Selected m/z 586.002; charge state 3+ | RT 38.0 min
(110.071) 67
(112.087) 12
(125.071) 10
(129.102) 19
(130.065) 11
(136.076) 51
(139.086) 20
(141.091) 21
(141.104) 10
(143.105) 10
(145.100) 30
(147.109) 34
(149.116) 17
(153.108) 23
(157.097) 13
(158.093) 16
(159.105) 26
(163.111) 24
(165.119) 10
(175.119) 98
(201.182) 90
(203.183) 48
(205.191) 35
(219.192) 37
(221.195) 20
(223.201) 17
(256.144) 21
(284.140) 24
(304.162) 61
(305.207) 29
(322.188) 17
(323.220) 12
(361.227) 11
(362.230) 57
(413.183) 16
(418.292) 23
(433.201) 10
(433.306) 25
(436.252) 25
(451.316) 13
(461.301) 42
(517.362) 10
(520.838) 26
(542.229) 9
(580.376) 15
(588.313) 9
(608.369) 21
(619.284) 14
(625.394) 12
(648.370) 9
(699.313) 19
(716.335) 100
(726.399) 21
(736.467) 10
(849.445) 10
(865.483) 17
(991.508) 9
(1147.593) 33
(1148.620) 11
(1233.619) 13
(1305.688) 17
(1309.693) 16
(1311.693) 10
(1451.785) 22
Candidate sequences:
  [+304.2054]-GVFK[+304.2054]PWEER [99%]
Formula: C68[13C]14H126N20[15N]2O20 | Intensity explained: 34% | Cleavages seen: 8 of 8 | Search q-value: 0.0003 | Protein: PITH domain-containing protein 1 (PITHD1, A0A8C2Y425) | Taxon: Capra hircus | Precursor neutral mass: 1754.984 Da | Order not fixed by the main ion series: none
Annotated peaks:
imm. R-17: 112.087
y1-17: 158.093
y1: 175.119
y2: 304.162
b1: 362.230
internal-PWE: 413.183
y3: 433.201
a2: 433.306
b2: 461.301
b4^2+: 520.838
a3: 580.376
b3: 608.369
y4: 619.284
y5-17: 699.313
y5: 716.335
y6: 1148.620

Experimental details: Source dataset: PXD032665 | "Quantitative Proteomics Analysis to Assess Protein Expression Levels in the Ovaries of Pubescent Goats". The biological source of the sample is Capra hircus. Experimental condition: strain: Anhui white goat; material: ovary; itraq mix: prepubertal and pubertal ovaries. For digestion, trypsin was used. Recorded on Q Exactive HF.